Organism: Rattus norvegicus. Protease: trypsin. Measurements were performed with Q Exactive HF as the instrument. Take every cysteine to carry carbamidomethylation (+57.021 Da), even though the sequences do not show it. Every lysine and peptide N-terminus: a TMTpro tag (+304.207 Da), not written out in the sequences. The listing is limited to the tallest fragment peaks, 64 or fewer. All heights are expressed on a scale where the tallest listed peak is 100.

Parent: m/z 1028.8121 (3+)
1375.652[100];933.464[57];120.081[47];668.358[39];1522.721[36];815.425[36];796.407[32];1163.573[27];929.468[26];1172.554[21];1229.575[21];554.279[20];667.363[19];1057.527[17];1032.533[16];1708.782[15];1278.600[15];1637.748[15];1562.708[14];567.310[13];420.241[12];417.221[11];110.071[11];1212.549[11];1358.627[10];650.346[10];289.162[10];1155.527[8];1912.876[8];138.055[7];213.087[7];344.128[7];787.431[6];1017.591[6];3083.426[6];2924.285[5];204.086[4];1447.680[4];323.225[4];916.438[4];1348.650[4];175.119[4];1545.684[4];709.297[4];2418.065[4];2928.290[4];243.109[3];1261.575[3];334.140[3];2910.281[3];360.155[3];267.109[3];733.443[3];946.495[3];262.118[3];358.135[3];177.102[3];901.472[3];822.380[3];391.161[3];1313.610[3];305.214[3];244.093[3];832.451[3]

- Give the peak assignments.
  m/z 175.119: y1
m/z 289.162: y3
m/z 417.221: y4
m/z 554.279: y5
m/z 667.363: y6
m/z 796.407: y7
m/z 933.464: y8
m/z 1032.533: y9
m/z 1163.573: y10
m/z 1278.600: y11
m/z 1375.652: y12
m/z 1522.721: y13
m/z 1637.748: y14
m/z 1708.782: y15
m/z 1912.876: y17
m/z 420.241: b1
m/z 567.310: b2
m/z 668.358: b3
m/z 815.425: b4
m/z 929.468: b5
m/z 1057.527: b6
m/z 1172.554: b7
m/z 1229.575: b8
m/z 1447.680: b10
m/z 1562.708: b11
m/z 2418.065: b18
m/z 916.438: y8-NH3
m/z 1261.575: y11-NH3
m/z 650.346: b3-H2O
m/z 1155.527: b7-NH3
m/z 1212.549: b8-NH3
m/z 1358.627: b9-H2O
m/z 1545.684: b11-NH3
m/z 787.431: a4
m/z 901.472: a5
m/z 213.087: PD internal
m/z 243.109: NQ internal
m/z 244.093: QD internal
m/z 262.118: FN internal
m/z 267.109: HE internal
m/z 334.140: FAD internal
m/z 344.128: PDM internal
m/z 358.135: NQD internal
m/z 360.155: DFP internal
m/z 391.161: DGFA internal
m/z 709.297: PDMVHE internal
m/z 110.071: imm. H
m/z 120.081: imm. F
m/z 305.214: tag ion

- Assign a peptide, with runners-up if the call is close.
  DFTFNQDGFADFPDMVHELHQGGR (prob. 0.99)

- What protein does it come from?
  Lysosomal alpha-glucosidase (Gaa, Q6P7A9), residues 413 to 436.